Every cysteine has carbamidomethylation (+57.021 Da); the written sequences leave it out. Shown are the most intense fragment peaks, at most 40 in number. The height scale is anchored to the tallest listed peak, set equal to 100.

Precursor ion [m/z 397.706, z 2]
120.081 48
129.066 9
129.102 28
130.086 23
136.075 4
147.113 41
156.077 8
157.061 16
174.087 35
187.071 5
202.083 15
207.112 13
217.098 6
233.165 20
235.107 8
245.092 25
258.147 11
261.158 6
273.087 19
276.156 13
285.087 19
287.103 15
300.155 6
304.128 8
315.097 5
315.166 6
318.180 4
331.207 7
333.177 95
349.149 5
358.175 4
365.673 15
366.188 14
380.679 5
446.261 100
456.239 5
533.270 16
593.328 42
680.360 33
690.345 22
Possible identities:
- NSFLGEK, 0.99
Monoisotopic mass: 793.3970 Da; Explained intensity: 72%; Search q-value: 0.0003; Observed mass: 793.397 Da
Assigned peaks: 120.081 = immonium F, 129.102 = y1-H2O, 130.086 = y1-NH3, 147.113 = y1, 174.087 = a2, 187.071 = internal GE, 202.083 = b2, 207.112 = internal SF-CO, 217.098 = internal SF-H2O, 233.165 = internal FL-CO, 235.107 = internal SF, 258.147 = y2-H2O, 261.158 = internal FL, 276.156 = y2, 300.155 = internal LGE, 315.166 = y3-H2O, 318.180 = internal FLG, 333.177 = y3, 349.149 = b3, 446.261 = y4, 593.328 = y5, 680.360 = y6

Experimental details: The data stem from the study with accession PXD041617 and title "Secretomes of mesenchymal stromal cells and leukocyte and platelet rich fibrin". Material from Homo sapiens was analysed. Sample details: material: L-PRF conditioned medium; extract: conditioned medium, 3 kDa ultrafiltration. The protease here was trypsin. Run on LTQ Orbitrap Elite, fragmented with HCD.